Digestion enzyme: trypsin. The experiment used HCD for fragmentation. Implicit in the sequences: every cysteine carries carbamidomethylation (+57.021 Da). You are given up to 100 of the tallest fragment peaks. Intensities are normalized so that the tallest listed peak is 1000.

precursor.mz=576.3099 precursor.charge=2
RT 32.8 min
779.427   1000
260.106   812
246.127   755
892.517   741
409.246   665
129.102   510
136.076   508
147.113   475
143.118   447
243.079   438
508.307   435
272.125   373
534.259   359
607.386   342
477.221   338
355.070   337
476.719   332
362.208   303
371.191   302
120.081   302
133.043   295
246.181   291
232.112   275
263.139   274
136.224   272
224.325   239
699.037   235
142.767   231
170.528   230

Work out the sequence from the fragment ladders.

Precursor m/z 576.3099 at 2+ works out to 1150.605 Da neutral mass.

y ladder as read from the C-terminus, with water plus a proton (19.018) as the base:
y1 147.113: +128.095 = K
y2 246.181: +99.068 = V
y3 409.246: +163.065 = Y
y4 508.307: +99.061 = V
y5 607.386: +99.079 = V
y7 779.427: +172.041 = maybe D + G; order not shown
y8 892.517: +113.090 = L/I
What remains between the final y ion and the whole peptide (MH+)? 259.10 = maybe C(+57.02) + V, or M + Q; order not shown

So far the sequence reads (259.10 Da)L(172.041 Da)VVYVK, with masses in place of the unread parts. L is written for L/I.

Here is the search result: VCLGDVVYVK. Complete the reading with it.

259.10 Da is VC(cam), whose residues add up to 259.099.
172.041 Da is GD, whose residues add up to 172.048.
Calculated mass 1150.606 Da; observed 1150.605 Da.

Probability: 99%
Assignments: 129.10 -> y1-H2O | 133.04 -> imm C(cam) | 136.08 -> imm Y | 147.11 -> y1 | 232.11 -> a2 | 246.18 -> y2 | 260.11 -> b2 | 263.14 -> int VY | 272.13 -> int GDV | 362.21 -> int VVY | 371.19 -> int GDVV | 409.25 -> y3 | 508.31 -> y4 | 607.39 -> y5 | 779.43 -> y7 | 892.52 -> y8